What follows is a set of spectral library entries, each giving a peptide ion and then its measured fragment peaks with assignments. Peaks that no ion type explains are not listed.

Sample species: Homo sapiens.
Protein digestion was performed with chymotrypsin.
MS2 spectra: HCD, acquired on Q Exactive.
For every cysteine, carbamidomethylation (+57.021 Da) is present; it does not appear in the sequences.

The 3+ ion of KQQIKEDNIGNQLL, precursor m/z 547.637
120.081 ... 92 "b2-H2O^2+"
132.102 ... 98 "y1"
172.072 ... 25 "internal-GN"
239.150 ... 12 "b2-H2O"
240.134 ... 24 "b2-NH3"
243.110 ... 16 "internal-NQ"
245.186 ... 31 "y2"
300.128 ... 13 "internal-GNQ"
385.219 ... 21 "b3"
481.279 ... 12 "b4-NH3"
484.247 ... 19 "b8-NH3^2+"
492.759 ... 68 "b8^2+"
498.305 ... 51 "b4"
540.788 ... 15 "b9-NH3^2+"
549.302 ... 43 "b9^2+"
569.299 ... 19 "b10-NH3^2+"
577.811 ... 35 "b10^2+"
625.824 ... 13 "b11-H2O^2+"
626.319 ... 23 "b11-NH3^2+"
634.833 ... 70 "b11^2+"
689.859 ... 16 "b12-H2O^2+"
690.352 ... 77 "b12-NH3^2+"
698.862 ... 100 "b12^2+"
984.509 ... 12 "b8"
1097.593 ... 11 "b9"
P(correct): 99%

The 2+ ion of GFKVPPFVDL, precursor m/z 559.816
120.081 ... 95 "imm F"
132.102 ... 42 "y1"
177.102 ... 49 "a2"
187.108 ... 18 "internal-VD-CO"
197.129 ... 22 "internal-VP"
205.098 ... 14 "b2"
215.103 ... 23 "internal-VD"
229.119 ... 23 "y2-H2O"
247.128 ... 100 "y2"
313.686 ... 28 "b6^2+"
333.193 ... 21 "b3"
342.180 ... 15 "internal-PPF"
414.251 ... 39 "b4-H2O"
432.258 ... 72 "b4"
441.249 ... 25 "internal-VPPF"
459.221 ... 13 "internal-PFVD"
529.316 ... 29 "b5"
556.275 ... 71 "internal-PPFVD"
687.370 ... 78 "y6"
745.440 ... 20 "a7"
773.434 ... 93 "b7"
872.496 ... 29 "b8"
P(correct): 99%

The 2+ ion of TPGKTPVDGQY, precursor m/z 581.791
136.076 ... 73 "imm Y"
171.113 ... 43 "a2"
182.081 ... 100 "y1"
199.108 ... 27 "b2"
283.176 ... 13 "internal-PGK"
292.129 ... 19 "y2-H2O"
293.113 ... 42 "y2-NH3"
301.114 ... 13 "internal-DGQ"
350.134 ... 23 "y3-NH3"
384.225 ... 25 "b4"
427.227 ... 10 "b9^2+"
482.744 ... 12 "y9^2+"
485.272 ... 29 "b5"
522.754 ... 24 "y10-NH3^2+"
531.267 ... 31 "y10^2+"
661.282 ... 11 "y6-NH3"
678.306 ... 14 "y6"
681.394 ... 29 "b7"
796.423 ... 20 "b8"
853.442 ... 15 "b9"
947.454 ... 15 "y9-NH3"
963.497 ... 10 "b10-H2O"
964.483 ... 26 "y9"
981.499 ... 21 "b10"
P(correct): 99%

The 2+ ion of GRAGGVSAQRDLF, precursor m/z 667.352
120.081 ... 7 "imm F"
166.086 ... 8 "y1"
197.103 ... 22 "b2-NH3"
214.130 ... 18 "b2"
268.140 ... 6 "b3-NH3"
279.169 ... 4 "y2"
382.181 ... 4 "b5-NH3"
470.757 ... 16 "b10^2+"
481.249 ... 5 "b6-NH3"
498.279 ... 9 "b6"
519.758 ... 15 "b11-NH3^2+"
528.271 ... 100 "b11^2+"
533.270 ... 3 "y4-NH3"
550.299 ... 4 "y4"
576.297 ... 6 "b12-NH3^2+"
584.813 ... 19 "b12^2+"
628.350 ... 3 "a8"
630.332 ... 4 "y12-NH3^2+"
656.348 ... 9 "b8"
658.347 ... 15 "parent-H2O^2+"
658.844 ... 22 "parent-NH3^2+"
678.353 ... 4 "y5"
749.388 ... 6 "y6"
784.405 ... 10 "b9"
836.427 ... 22 "y7"
923.473 ... 4 "b10-NH3"
935.500 ... 5 "y8"
992.516 ... 7 "y9"
1038.509 ... 22 "b11-NH3"
1049.539 ... 16 "y10"
1120.575 ... 31 "y11"
P(correct): 99%